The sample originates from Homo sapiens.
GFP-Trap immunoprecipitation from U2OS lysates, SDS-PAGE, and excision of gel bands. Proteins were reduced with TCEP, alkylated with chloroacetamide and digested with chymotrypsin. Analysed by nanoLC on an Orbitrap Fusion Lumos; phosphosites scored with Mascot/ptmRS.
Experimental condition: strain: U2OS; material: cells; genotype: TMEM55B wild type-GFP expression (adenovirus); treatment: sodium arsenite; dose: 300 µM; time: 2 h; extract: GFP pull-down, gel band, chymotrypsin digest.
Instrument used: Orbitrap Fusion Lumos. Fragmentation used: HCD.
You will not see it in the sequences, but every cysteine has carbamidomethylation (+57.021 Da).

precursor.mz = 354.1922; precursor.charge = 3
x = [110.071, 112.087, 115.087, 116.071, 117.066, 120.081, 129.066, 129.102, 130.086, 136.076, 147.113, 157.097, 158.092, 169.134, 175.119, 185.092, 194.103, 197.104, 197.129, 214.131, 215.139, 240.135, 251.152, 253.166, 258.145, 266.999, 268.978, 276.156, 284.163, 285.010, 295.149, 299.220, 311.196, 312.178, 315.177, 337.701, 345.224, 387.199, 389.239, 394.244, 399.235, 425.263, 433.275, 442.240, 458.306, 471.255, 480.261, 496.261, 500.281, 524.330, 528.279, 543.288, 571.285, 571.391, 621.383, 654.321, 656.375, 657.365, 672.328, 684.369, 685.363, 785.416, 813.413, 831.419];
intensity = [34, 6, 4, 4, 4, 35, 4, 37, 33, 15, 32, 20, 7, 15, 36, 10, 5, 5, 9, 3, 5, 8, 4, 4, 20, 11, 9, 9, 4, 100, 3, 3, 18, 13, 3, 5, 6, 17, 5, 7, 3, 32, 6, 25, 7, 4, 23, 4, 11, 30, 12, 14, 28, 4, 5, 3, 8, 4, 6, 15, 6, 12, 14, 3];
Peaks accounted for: {"imm. R-NH3": 112.09, "y1-H2O": 129.10, "y1-NH3": 130.09, "y1": 147.11, "b3 2+": 158.09, "y2-H2O": 258.15, "y2": 276.16, "b3": 315.18, "y3": 389.24, "internal-GRLD": 442.24, "y8-H2O 2+": 471.26, "y8 2+": 480.26, "b5": 543.29, "b6-H2O": 654.32, "b6": 672.33, "b7": 785.42}
Plausible peptides:
1) TGRLDELEK, almost certain
PTMs: none
Chemical formula: C44H77N13O17
Mass error: -1.2 ppm
Share of listed intensity explained: 28%
Bond coverage: 6 of 8
Measured neutral mass: 1059.555 Da